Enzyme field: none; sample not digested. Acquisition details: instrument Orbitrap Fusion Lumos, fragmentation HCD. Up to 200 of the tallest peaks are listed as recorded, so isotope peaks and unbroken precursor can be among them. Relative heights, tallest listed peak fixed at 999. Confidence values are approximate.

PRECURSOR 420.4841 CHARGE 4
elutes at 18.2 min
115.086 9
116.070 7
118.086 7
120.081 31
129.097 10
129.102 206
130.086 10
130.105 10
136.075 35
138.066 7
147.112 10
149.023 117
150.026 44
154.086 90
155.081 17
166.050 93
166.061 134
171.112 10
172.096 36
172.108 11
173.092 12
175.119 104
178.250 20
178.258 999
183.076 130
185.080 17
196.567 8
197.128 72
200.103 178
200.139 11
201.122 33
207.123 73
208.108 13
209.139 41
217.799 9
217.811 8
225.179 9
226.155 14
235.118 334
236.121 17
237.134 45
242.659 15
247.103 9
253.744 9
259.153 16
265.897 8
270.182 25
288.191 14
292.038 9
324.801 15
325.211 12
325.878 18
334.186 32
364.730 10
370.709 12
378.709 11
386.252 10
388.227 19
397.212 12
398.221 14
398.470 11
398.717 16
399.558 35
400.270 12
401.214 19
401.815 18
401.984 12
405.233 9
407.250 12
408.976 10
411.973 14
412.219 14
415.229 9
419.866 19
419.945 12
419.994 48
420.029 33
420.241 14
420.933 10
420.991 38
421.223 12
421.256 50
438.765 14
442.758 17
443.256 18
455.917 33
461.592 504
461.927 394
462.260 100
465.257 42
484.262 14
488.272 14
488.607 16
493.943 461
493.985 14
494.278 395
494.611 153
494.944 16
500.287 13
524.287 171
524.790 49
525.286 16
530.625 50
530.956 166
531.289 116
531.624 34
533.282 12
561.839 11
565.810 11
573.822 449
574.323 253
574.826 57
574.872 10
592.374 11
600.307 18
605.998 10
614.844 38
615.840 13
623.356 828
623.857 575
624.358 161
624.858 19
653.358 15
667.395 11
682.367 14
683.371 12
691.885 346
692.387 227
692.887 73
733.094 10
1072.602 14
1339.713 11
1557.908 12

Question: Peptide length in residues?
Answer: A total of 14 residues.

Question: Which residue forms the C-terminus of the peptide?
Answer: Arginine (R).

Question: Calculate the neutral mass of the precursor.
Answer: The expression (m/z − 1.00728) × 4 evaluates to 1677.907 Da.

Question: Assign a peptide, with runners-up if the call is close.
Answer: AQPHVVYKRQAPER
Confidence: secure

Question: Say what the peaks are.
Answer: [(136.075, "imm. Y"), (172.108, "a2"), (175.119, "y1"), (183.076, "b2-NH3"), (200.103, "b2"), (207.123, "internal PH-CO"), (209.139, "internal HV-CO"), (235.118, "internal PH"), (236.121, "internal PH 13C"), (237.134, "internal HV"), (334.186, "internal PHV"), (370.709, "y12++++"), (378.709, "y6++"), (401.214, "y3"), (442.758, "y7++"), (443.256, "y7++ 13C"), (461.592, "y11+++"), (461.927, "y11+++ 13C"), (462.260, "y11+++ 13C2"), (493.943, "y12+++"), (494.278, "y12+++ 13C"), (494.611, "y12+++ 13C2"), (494.944, "y12+++ 13C3"), (524.287, "y8++"), (524.790, "y8++ 13C"), (533.282, "b5"), (573.822, "y9++"), (574.323, "y9++ 13C"), (574.826, "y9++ 13C2"), (600.307, "y5"), (614.844, "y10-NH3++"), (623.356, "y10++"), (623.857, "y10++ 13C"), (624.358, "y10++ 13C2"), (624.858, "y10++ 13C3"), (691.885, "y11++"), (692.387, "y11++ 13C"), (692.887, "y11++ 13C2")]